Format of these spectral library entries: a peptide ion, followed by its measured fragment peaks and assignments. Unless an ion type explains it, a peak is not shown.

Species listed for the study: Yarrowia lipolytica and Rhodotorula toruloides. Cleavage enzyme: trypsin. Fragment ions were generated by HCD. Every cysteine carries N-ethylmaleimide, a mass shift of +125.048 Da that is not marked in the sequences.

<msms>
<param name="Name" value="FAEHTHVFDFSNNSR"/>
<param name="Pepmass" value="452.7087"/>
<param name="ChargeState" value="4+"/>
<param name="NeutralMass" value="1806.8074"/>
<mzs>110.07 120.08 175.12 191.12 219.11 235.11 262.15 263.10 359.17 362.17 376.19 411.70 473.21 485.23 490.24 533.74 542.75 560.24 577.26 586.26 616.28 650.79 723.32 822.39 1084.48</mzs>
<intensities>12 88 15 7 7 18 17 9 5 13 25 15 18 8 26 8 100 13 8 4 9 8 12 11 11</intensities>
<ann>"imm. H" "imm. F" "y1+" "a2+" "b2+" "FS internal" "y2+" "FD internal" "y3-NH3+" "b6++" "y3+" "b7++" "y4-NH3+" "b8++" "y4+" "b9-H2O++" "b9++" "y5-NH3+" "y5+" "b5+" "b10++" "b11-H2O++" "b6+" "b7+" "b9+"</ann>
</msms>
Match confidence: almost certain, 99%

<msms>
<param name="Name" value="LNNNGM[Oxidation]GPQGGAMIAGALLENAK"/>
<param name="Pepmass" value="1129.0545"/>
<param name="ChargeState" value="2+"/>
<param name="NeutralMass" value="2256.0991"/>
<mzs>147.11 218.15 332.19 461.23 574.32 643.25 687.41 700.26 815.47 886.50 901.44 925.39 942.43 999.59 1097.06 1120.04 1120.54 1201.65 1258.67 1315.70 1354.59 1540.82 1597.83 1801.89</mzs>
<intensities>8 13 38 27 31 14 30 12 64 100 14 11 12 36 33 22 44 22 39 76 16 57 63 12</intensities>
<ann>"y1+" "y2+" "y3+" "y4+" "y5+" "b6-NH3+" "y6+" "b7-NH3+" "y8+" "y9+" "y19++" "b9-NH3+" "b9+" "y10+" "prec-CH4SO++" "prec-H2O++" "prec-NH3++" "y12+" "y13+" "y14+" "b14-NH3+" "y16+" "y17+" "y19+"</ann>
</msms>
Match confidence: almost certain, 99%